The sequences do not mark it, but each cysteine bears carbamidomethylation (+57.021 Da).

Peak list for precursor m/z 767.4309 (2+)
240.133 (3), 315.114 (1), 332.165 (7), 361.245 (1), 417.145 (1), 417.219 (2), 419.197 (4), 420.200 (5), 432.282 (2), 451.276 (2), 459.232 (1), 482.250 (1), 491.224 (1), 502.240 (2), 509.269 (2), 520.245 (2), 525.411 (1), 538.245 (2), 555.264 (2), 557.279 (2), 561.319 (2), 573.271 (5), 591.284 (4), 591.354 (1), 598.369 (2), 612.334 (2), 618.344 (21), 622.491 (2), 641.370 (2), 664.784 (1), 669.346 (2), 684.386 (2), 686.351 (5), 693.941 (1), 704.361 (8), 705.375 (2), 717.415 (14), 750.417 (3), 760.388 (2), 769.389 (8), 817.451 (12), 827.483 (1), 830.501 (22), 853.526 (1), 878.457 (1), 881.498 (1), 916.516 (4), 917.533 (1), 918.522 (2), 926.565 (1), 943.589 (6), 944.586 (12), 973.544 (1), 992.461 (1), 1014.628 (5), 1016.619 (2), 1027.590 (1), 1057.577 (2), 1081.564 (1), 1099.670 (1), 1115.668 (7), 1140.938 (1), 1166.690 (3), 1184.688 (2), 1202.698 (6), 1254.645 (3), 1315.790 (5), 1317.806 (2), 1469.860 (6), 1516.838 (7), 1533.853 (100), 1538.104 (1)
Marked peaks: 332.165 -> b3; 361.245 -> y2; 419.197 -> b4; 432.282 -> y3; 502.240 -> b5-H2O; 520.245 -> b5; 561.319 -> y4; 573.271 -> b6-H2O; 591.284 -> b6; 618.344 -> y5; 686.351 -> b7-H2O; 704.361 -> b7; 717.415 -> y6; 817.451 -> b8; 830.501 -> y7; 916.516 -> b9; 926.565 -> y8-NH3; 943.589 -> y8; 973.544 -> b10; 1014.628 -> y9; 1115.668 -> y10; 1184.688 -> y11-H2O; 1202.698 -> y11; 1315.790 -> y12; 1533.853 -> precursor
Best match: M[Oxidation]ALSTAILVGEAK[hydroxyisobutyryl]K (confidence 0.90)
Modified residues: oxidation on M1 and hydroxyisobutyrylation on K13
Formula: C67H120N16O22S
Matched intensity: 69%
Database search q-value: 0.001
Source protein: Methylmalonate-semialdehyde/malonate-semialdehyde dehydrogenase [acylating], mitochondrial (Aldh6a1, Q9EQ20)
Residues: 318-331
Organism: Mus musculus
Observed mass: 1532.847 Da
Cleavage: one end was not made by the enzyme
Stretches of unproven order: M1-A2, K13-K14

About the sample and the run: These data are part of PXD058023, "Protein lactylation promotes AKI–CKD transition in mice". Sample organism: Mus musculus. Conditions of this sample: material: kidney. Digest: trypsin. Spectra were acquired on timsTOF Pro. Fragments with a clear isotope pattern were recalculated as singly charged ions.